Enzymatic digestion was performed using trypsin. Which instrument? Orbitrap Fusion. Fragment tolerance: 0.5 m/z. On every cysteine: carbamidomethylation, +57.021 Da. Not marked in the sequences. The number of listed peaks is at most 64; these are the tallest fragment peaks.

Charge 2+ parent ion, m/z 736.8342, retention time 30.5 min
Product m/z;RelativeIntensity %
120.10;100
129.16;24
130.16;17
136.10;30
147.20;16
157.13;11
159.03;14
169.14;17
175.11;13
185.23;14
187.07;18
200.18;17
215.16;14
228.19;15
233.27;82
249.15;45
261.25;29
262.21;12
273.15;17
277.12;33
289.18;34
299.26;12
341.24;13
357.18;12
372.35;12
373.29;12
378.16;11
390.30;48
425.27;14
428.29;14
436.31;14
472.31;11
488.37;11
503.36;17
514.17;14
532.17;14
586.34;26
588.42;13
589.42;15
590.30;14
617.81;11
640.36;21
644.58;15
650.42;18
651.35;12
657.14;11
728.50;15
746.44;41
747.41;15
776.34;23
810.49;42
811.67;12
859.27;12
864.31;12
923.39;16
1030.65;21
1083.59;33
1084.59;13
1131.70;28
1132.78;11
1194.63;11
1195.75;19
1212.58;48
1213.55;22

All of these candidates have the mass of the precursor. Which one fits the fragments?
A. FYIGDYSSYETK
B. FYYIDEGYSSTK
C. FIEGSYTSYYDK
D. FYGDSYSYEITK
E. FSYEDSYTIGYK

Candidate C, FIEGSYTSYYDK.

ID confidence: confident
Peak annotations:
- y1-H2O, 129.16
- Y immonium, 136.10
- y1, 147.20
- a2, 233.27
- b2, 261.25
- y2, 262.21
- b3-H2O, 372.35
- b3, 390.30
- y3, 425.27
- y4, 588.42
- y6, 776.34
- y9, 1083.59
- y9 isotope, 1084.59
- y10, 1212.58
- y10 isotope, 1213.55